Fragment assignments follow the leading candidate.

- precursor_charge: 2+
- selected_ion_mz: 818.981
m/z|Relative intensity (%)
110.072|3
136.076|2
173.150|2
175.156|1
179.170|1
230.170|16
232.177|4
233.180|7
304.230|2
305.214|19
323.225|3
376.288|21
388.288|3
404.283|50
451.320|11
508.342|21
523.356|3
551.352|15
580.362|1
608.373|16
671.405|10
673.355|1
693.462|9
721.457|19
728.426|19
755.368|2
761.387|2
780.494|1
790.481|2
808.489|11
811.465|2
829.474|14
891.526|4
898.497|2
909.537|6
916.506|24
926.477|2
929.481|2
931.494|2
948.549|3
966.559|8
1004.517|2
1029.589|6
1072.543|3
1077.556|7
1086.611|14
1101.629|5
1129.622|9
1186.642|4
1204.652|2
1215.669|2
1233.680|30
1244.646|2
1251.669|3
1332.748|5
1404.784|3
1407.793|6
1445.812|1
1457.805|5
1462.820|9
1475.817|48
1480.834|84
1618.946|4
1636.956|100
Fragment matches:
451.320 y1
508.342 y2
671.405 y3
728.426 y4
829.474 y5
916.506 y6
1029.589 y7
1086.611 y8
1233.680 y9
404.283 b1
551.352 b2
608.373 b3
721.457 b4
808.489 b5
909.537 b6
966.559 b7
1129.622 b8
1186.642 b9
811.465 y5-H2O
898.497 y6-H2O
1215.669 y9-H2O
790.481 b5-H2O
891.526 b6-H2O
948.549 b7-H2O
376.288 a1
523.356 a2
693.462 a4
780.494 a5
1101.629 a8
1636.956 precursor
136.076 immonium Y
305.214 cleaved tag
Peptide: (tmtpro)-VFGLSTGYGK(tmtpro)
Reliability: very high
Mods: a TMTpro tag on the N-terminus and a TMTpro tag on K10; Calculated mass: 1635.9481 Da; Share of listed intensity explained: 66%; Cleavages seen: 9 of 9; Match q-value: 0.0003; Source protein: 14 kDa phosphohistidine phosphatase (PHPT1, A0A9F2WHF3); Neutral mass: 1635.947 Da; Order not shown by the fragments: none

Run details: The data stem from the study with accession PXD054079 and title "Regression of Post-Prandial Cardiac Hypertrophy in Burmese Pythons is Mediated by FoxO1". This one is from Python bivittatus. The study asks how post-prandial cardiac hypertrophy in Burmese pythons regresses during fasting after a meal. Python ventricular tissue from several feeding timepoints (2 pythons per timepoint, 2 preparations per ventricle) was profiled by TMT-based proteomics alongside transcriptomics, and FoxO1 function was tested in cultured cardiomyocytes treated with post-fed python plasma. Recorded for this sample: material: heart ventricle tissue; mixed: pooled feeding timepoints (TMT multiplex). Protein digestion was performed with trypsin. Data acquired on Q Exactive HF-X. Where isotope peaks gave a fragment's charge, it was converted to its singly charged m/z.